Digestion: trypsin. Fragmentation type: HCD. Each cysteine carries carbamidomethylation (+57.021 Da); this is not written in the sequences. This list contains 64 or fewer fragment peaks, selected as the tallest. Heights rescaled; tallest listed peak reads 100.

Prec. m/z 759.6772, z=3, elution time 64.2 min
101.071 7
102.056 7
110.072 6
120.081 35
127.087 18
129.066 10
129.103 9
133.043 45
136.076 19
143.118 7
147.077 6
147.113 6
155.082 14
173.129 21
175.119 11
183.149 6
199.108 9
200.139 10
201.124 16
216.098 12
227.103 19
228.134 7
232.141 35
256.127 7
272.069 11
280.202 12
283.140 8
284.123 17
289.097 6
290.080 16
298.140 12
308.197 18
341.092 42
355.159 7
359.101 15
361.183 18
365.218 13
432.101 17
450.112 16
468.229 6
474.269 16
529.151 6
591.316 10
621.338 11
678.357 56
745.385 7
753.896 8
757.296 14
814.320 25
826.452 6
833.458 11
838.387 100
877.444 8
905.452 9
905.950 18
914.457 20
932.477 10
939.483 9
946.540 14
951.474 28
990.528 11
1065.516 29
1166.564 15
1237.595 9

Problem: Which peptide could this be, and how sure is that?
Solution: ECCPPLGPEATNICGFLEGR
Conf.: 99%
Other candidates: none close

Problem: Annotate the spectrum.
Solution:
175.119,y_1
232.141,y_2
361.183,y_3
474.269,y_4
621.338,y_5
678.357,y_6
838.387,y_7
951.474,y_8
1065.516,y_9
1166.564,y_10
1237.595,y_11
914.457,y_17²⁺
290.080,b_2
450.112,b_3
757.296,b_6
814.320,b_7
905.452,y_17-H2O²⁺
905.950,y_17-NH3²⁺
272.069,b_2-H2O
432.101,b_3-H2O
529.151,b_4-H2O
102.056,a_1
127.087,internal GP-CO
155.082,internal GP
199.108,internal PE-CO
200.139,internal NI-CO
216.098,internal TN
227.103,internal PE
228.134,internal NI
284.123,internal GPE
298.140,internal PEA
308.197,internal PPL
355.159,internal GPEA
365.218,internal PPLG
468.229,internal CPPL
591.316,internal PPLGPE
120.081,imm F
133.043,imm C(cam)

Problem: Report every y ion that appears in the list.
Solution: y1, y2, y3, y4, y5, y6, y7, y8, y9, y10, y11 and y17.

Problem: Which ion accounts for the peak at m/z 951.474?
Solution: Ion y_8 is the peak at m/z 951.474: the last 8 residues (ICGFLEGR), charge 1+.

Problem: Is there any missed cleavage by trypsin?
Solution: No.